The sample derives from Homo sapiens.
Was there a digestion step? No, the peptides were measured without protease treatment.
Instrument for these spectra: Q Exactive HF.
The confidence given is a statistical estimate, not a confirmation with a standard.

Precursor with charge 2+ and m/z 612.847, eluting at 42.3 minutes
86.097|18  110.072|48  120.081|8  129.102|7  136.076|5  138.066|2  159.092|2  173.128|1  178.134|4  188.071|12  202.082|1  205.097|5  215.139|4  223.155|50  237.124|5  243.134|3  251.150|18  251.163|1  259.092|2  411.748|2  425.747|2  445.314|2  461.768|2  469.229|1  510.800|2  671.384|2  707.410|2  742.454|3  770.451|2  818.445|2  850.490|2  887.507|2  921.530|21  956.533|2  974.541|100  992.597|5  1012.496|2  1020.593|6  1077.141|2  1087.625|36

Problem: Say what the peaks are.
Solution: {"205.097": "y1 +W", "887.507": "y8", "974.541": "y9 +S", "1087.625": "y10 +I", "251.150": "b2 +HI", "850.490": "b8", "425.747": "b8^2", "921.530": "b9 +A", "1020.593": "b10 +V", "510.800": "b10^2", "956.533": "y9-18", "223.155": "a2", "992.597": "a10", "86.097": "L/I immonium", "110.072": "H immonium", "159.092": "W immonium"}

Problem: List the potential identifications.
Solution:
- HISSVRAVAVW - 99%

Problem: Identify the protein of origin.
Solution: tRNA (34-2'-O)-methyltransferase regulator WDR6 (WDR6, Q9NNW5), residues 773 to 783.

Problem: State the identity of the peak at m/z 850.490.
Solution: The ion observed at m/z 850.490 is b8. It represents the first 8 residues (HISSVRAV), charge 1+.